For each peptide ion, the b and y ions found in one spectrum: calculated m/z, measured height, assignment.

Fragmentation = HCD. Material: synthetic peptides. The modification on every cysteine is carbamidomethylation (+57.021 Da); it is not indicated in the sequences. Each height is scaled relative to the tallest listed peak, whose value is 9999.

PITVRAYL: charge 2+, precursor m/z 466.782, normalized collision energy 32
132.102(600) y1,
211.144(900) b2,
284.184(100) b5^2,
312.192(200) b3,
319.703(100) b6^2,
401.235(100) b7^2,
522.303(400) y4,
621.372(900) y5,
638.398(200) b6,
722.420(9999) y6,
801.462(200) b7,
835.504(3701) y7

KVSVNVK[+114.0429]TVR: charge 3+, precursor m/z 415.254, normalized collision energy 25
175.119(1100) y1,
228.171(300) b2,
264.661(300) b5^2,
274.187(1300) y2,
309.190(1500) y4^2,
315.203(300) b3,
358.724(2300) y5^2,
375.235(9999) y3,
414.271(1200) b4,
415.746(900) y6^2,
435.264(500) b7^2,
465.280(400) y7^2,
485.788(100) b8^2,
508.796(700) y8^2,
528.314(2400) b5,
558.330(600) y9^2,
617.373(5698) y4,
627.382(1899) b6,
716.441(1000) y5,
830.484(700) y6

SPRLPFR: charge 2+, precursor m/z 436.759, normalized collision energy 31
175.119(9999) y1,
185.092(833) b2,
276.169(1250) b5^2,
322.187(417) y2,
341.193(2500) b3,
344.716(1666) y5^2,
349.703(833) b6^2,
393.243(2500) y6^2,
419.240(9999) y3,
454.277(4167) b4,
532.324(6249) y4,
698.398(5414) b6

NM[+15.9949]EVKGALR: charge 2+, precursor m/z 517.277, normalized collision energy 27
175.119(2221) y1,
262.086(6664) b2,
288.203(1111) y2,
386.737(1111) y7^2,
391.128(4443) b3,
416.262(8886) y4,
460.255(6664) y8^2,
490.197(3332) b4,
544.357(8334) y5,
643.425(6113) y6,
772.468(9999) y7,
859.434(1111) b8